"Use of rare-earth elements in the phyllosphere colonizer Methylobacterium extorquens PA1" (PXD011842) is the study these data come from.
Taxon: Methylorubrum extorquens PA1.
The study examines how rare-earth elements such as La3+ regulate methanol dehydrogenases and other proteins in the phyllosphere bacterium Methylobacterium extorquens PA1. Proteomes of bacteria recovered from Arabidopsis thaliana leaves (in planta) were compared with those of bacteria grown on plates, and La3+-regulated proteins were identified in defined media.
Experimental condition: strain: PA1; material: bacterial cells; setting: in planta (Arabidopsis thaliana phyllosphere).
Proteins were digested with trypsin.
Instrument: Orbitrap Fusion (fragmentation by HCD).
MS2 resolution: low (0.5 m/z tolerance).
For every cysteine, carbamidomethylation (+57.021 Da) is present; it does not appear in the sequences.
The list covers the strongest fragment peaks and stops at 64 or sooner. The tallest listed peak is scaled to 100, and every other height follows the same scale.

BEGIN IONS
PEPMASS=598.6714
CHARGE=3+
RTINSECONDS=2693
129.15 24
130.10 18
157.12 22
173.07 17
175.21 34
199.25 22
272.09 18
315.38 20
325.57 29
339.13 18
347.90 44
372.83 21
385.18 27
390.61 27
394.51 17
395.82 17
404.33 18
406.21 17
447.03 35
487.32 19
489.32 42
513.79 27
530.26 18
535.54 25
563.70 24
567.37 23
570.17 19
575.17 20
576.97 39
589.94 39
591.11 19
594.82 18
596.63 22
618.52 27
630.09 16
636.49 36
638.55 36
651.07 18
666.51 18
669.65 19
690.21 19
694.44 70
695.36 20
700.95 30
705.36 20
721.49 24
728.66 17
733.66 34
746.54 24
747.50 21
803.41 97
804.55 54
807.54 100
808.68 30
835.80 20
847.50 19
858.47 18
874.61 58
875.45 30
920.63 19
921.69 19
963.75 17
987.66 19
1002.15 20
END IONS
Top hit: VRNPGIGIIAGQEATAAR
P(correct): 99%
Mods: none
Formula: C76H132N26O24
Matched intensity: 41%
Bonds covered: 8 of 17
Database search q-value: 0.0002
Order taken from the database: V1-G7, A14-A17
Fragment ions: b8 at 807.54 | y8 at 803.41 | b7 at 694.44 | y9 at 874.61 | y8 isotope at 804.55 | b7++ at 347.90 | y5 at 489.32 | y1 at 175.21 | y9 isotope at 875.45 | b8 isotope at 808.68 | y6 at 618.52 | y7 at 746.54 | b7 isotope at 695.36 | b9 at 920.63 | b10-H2O++ at 487.32 | y10 at 987.66 | b8++ at 404.33 | a7 at 666.51